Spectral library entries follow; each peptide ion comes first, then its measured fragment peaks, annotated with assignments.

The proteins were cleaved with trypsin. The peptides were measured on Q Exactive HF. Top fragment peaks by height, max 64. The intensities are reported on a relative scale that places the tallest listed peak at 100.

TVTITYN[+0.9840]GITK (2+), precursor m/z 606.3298
> 120.081 48
> 127.087 8
> 128.107 10
> 129.066 7
> 129.092 9
> 129.102 100 "y1-18"
> 130.050 6
> 130.065 8
> 130.086 16 "y1-17"
> 136.076 63 "imm Y"
> 139.087 9
> 141.103 11
> 143.118 9
> 147.113 19 "y1"
> 155.082 10
> 155.118 9
> 156.077 14
> 157.134 8
> 158.093 10
> 159.078 6
> 159.093 11
> 166.086 6
> 169.097 9
> 169.133 8
> 170.118 10
> 171.113 8
> 173.092 8
> 173.128 77 "a2"
> 175.120 33
> 183.113 13 "b2-18"
> 183.149 7
> 185.092 7
> 186.124 22
> 187.108 11
> 187.144 26
> 197.128 15
> 199.108 11
> 200.139 20
> 201.123 30 "b2"
> 215.140 14
> 216.098 6
> 217.082 10
> 225.099 8
> 226.119 12
> 227.101 9
> 228.134 12
> 237.125 6
> 240.134 14
> 248.160 13 "y2"
> 249.099 7
> 249.159 9
> 258.145 6 "y5-18^2+"
> 284.160 13 "b3-18"
> 302.171 8 "b3"
> 326.184 7
> 369.173 6
> 418.265 17 "y4"
> 533.293 21 "y5"
> 545.306 6
> 657.312 6
> 696.360 8 "y6"
> 797.402 21 "y7"
> 884.427 9
> 1011.543 7 "y9"
Certainty: near certain

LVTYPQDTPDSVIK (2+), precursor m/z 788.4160
> 120.081 15
> 123.770 14
> 129.102 72 "y1-18"
> 136.076 86 "imm Y"
> 139.148 18
> 147.113 25 "y1"
> 166.061 27
> 169.134 21
> 175.119 15
> 185.164 95 "a2"
> 185.923 15
> 187.143 32
> 201.123 28 "internal-VT"
> 213.159 100 "b2"
> 215.137 33
> 218.337 24
> 226.118 52 "internal-PQ"
> 237.122 27
> 296.195 74 "b3-18"
> 314.205 42 "b3"
> 318.186 17
> 431.265 19
> 442.193 27 "internal-PQDT"
> 446.298 37 "y4"
> 456.215 19
> 593.315 24
> 654.272 17 "internal-PQDTPD"
> 658.376 48 "y6"
> 759.429 38 "y7"
> 832.415 21
> 874.438 28 "y8"
> 1099.556 68 "y10"
> 1101.603 17
> 1470.759 22
Certainty: near certain

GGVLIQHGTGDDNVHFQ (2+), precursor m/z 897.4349
> 120.081 14 "imm F"
> 127.458 12
> 129.102 19
> 136.075 15
> 147.076 15 "y1"
> 163.312 9
> 186.124 13 "a3"
> 199.179 11 "internal-LI-28"
> 214.118 100 "b3"
> 215.842 26
> 227.178 12 "internal-LI"
> 249.097 12
> 257.140 21 "internal-HF-28"
> 285.135 48 "internal-HF"
> 294.144 32 "y2"
> 297.326 12
> 299.208 39 "a4"
> 302.796 13
> 306.932 10
> 327.202 66 "b4"
> 328.209 13
> 333.475 9
> 384.875 10
> 412.288 14
> 431.203 55 "y3"
> 440.291 22 "b5"
> 490.684 11
> 491.532 11
> 562.267 12
> 648.986 12
> 768.324 18
> 796.329 22
> 808.292 12
> 810.479 17
> 811.492 15
> 912.095 10
> 1226.522 11 "y11"
> 1227.528 11 "y11 13C"
> 1264.592 17 "b13"
> 1335.658 18 "a14"
> 1363.644 22 "b14"
> 1417.195 13
Certainty: near certain

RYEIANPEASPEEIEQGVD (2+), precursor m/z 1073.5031
> 120.081 9
> 126.055 13
> 129.102 54
> 136.076 23 "imm Y"
> 138.055 45
> 147.113 11
> 156.077 11
> 157.096 10
> 168.066 13
> 175.119 11
> 186.088 11
> 197.128 10
> 199.107 20
> 204.087 53
> 212.103 12
> 215.139 18
> 227.102 47
> 229.155 20
> 240.097 19
> 240.134 15
> 243.133 12
> 258.109 16
> 268.130 9
> 269.161 11
> 285.156 17 "internal-QGV"
> 297.119 15 "internal-EQG-18"
> 298.139 16 "internal-PEA"
> 314.134 9 "internal-SPE"
> 315.128 9 "internal-EQG"
> 327.129 9
> 356.145 80 "internal-PEE"
> 368.193 18
> 385.172 10 "internal-PEAS"
> 400.181 14 "y4-18"
> 418.192 9 "y4"
> 441.235 9
> 443.177 19 "internal-SPEE"
> 449.215 16 "b3"
> 469.229 23 "internal-PEEI"
> 556.260 10
> 562.297 15 "b4"
> 598.272 14 "internal-PEEIE"
> 605.335 15 "a5"
> 633.333 23 "b5"
> 684.323 14
> 719.392 23
> 726.325 17 "internal-PEEIEQ"
> 740.308 10
> 747.377 100 "b6"
> 783.348 10
> 785.447 26
> 786.429 19
> 945.482 10 "a8"
> 973.469 48 "b8"
> 1016.507 18 "a9"
> 1044.503 42 "b9"
> 1103.537 35
> 1113.526 17 "b10-18"
> 1131.542 72 "b10"
> 1133.532 10
> 1486.686 42 "b13"
> 1571.770 9
> 1600.742 10
> 1728.786 17 "b15"
Certainty: near certain